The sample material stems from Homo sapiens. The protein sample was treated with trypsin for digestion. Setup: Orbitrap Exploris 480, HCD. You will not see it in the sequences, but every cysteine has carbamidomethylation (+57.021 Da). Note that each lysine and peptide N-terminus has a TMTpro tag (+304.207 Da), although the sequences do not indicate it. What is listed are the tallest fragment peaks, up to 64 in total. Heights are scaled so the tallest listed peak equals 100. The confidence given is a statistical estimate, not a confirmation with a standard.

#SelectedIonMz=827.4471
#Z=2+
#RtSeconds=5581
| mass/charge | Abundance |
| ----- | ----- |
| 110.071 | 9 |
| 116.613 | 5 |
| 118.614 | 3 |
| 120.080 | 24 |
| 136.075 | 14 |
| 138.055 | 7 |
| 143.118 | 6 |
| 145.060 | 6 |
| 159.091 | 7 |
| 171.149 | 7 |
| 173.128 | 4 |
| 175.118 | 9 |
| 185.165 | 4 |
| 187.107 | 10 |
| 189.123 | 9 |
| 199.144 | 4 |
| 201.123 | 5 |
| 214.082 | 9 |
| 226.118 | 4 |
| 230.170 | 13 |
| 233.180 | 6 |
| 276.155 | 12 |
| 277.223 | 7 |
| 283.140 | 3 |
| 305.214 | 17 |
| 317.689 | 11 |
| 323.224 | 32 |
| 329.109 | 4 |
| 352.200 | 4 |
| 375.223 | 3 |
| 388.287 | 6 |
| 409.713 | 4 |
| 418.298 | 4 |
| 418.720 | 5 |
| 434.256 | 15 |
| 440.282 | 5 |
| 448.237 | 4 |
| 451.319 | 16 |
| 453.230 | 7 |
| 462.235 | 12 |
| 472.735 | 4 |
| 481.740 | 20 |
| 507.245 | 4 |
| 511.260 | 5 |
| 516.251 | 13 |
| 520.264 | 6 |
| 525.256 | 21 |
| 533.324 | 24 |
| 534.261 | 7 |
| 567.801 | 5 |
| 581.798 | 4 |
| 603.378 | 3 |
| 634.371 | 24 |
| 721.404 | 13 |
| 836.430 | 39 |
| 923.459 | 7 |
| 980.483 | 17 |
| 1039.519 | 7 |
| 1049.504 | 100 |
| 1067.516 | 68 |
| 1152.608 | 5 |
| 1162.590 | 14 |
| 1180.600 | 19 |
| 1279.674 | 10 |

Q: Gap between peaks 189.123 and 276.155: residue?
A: The gap equals 87.032 and corresponds to serine (S), which has a residue mass of 87.032.

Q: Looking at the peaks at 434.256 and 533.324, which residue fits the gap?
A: Difference 99.068, in line with valine (V) (residue mass 99.068).

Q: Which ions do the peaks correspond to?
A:
1049.504: b8-18
1067.516: b8
836.430: b5
634.371: b3
533.324: b2
1180.600: b9
305.214: cleaved tag
980.483: b7
434.256: b1
1162.590: b9-18
721.404: b4
276.155: y3
187.107: internal-VS
1279.674: b10
189.123: y2
923.459: b6
1039.519: a8
171.149: internal-VV-28
145.060: internal-SG
201.123: internal-VT
1152.608: a9
199.144: internal-VV
173.128: internal-VT-28
375.223: y4

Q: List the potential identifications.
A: EVTSDSGSIVVSGL
ID confidence: very strong

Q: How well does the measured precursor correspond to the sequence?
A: The m/z should be 827.4469 in theory, so the error is +0.2 ppm.

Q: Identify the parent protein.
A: Fibronectin (FN1, P02751), residues 1130 to 1143.

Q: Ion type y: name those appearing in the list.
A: y2, y3 and y4.

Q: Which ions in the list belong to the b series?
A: b1, b2, b3, b4, b5, b6, b7, b8, b9 and b10.